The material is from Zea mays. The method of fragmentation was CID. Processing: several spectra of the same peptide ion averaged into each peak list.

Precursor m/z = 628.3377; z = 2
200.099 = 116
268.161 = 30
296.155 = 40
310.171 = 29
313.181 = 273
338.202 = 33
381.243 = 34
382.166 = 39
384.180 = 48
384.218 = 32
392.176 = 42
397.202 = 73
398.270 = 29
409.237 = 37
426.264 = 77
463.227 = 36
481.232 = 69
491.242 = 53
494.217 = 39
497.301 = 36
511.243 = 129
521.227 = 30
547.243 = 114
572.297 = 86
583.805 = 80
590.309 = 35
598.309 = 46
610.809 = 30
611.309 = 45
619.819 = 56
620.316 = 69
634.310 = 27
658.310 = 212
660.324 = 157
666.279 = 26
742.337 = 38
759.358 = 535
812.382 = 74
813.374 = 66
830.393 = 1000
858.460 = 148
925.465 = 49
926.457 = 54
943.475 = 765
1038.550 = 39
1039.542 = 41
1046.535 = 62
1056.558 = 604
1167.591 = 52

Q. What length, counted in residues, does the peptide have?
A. It contains 11 residues.

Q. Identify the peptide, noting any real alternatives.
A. AQLLATFNSYK
Match probability: 99%

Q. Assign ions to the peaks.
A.
| m/z | ion |
|---|---|
| 830.39 | y7 |
| 943.48 | y8 |
| 1056.56 | y9 |
| 759.36 | y6 |
| 313.18 | b3 |
| 658.31 | y5 |
| 511.24 | y4 |
| 200.10 | b2 |
| 583.81 | y10-H2O 2+ |
| 426.26 | b4 |
| 812.38 | y7-H2O |
| 397.20 | y3 |
| 620.32 | precursor-NH3 2+ isotope |
| 813.37 | y7-NH3 |
| 619.82 | precursor-NH3 2+ |
| 926.46 | y8-NH3 |
| 1167.59 | y10-NH3 |
| 925.47 | y8-H2O |
| 1039.54 | y9-NH3 |
| 296.16 | b3-NH3 |
| 1038.55 | y9-H2O |
| 494.22 | y4-NH3 |
| 742.34 | y6-NH3 |
| 409.24 | b4-NH3 |
| 497.30 | b5 |
| 398.27 | a4 |
| 310.17 | y2 |

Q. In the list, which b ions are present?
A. b2, b3, b4 and b5.

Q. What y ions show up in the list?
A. y2, y3, y4, y5, y6, y7, y8 and y9.

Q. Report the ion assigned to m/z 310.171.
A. Peak m/z 310.171 -> y2: the last 2 residues (YK), charge 1+.